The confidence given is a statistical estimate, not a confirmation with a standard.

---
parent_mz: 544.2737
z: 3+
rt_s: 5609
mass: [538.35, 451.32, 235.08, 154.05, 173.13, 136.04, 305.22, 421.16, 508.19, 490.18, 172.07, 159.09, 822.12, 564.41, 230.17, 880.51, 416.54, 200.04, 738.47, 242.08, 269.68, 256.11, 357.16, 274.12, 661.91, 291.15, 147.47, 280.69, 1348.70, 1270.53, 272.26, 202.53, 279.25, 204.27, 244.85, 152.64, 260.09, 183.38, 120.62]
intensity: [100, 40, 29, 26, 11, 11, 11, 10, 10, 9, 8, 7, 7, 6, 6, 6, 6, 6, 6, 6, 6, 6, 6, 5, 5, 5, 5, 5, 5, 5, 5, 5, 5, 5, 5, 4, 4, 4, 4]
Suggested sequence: SM(ox)WSVNGDSISK(tmtpro) (prob. 0.99)
Mods: oxidation on M2 and a TMTpro tag on K12
Calculated mass: 1629.7993 Da
Protein match: Synaptojanin-1 (Synj1, Q8CHC4)
Residues: 427-438
Order not fixed by the main ion series: S1-M2, V5-D8, S9-I10
Labelled peaks:
Imm-W 159.09
int NG 172.07
b2 235.08
int GDS-H2O 242.08
int WS-H2O 256.11
int GDS 260.09
y2^2 269.68
int WS 274.12
tag ion 305.22
b3-CH4SO 357.16
b3 421.16
y1 451.32
b4-H2O 490.18
b4 508.19
y2 538.35
y4 738.47

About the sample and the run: Derived from Mus musculus. Cortex synaptic (Triton-insoluble) fraction; urea/thiourea extraction, barocycler trypsin digestion, TMTpro 16plex labelling, high-pH reversed-phase fractionation with concatenation; nanoLC C18 on Orbitrap Eclipse with FAIMS (CV -45/-60/-75), HCD MS2. Sample conditions: strain: Ts65Dn x B6C3F1 offspring; material: cerebral cortex synaptic fraction; extract: Triton-insoluble synaptic fraction. Protein cleavage by trypsin.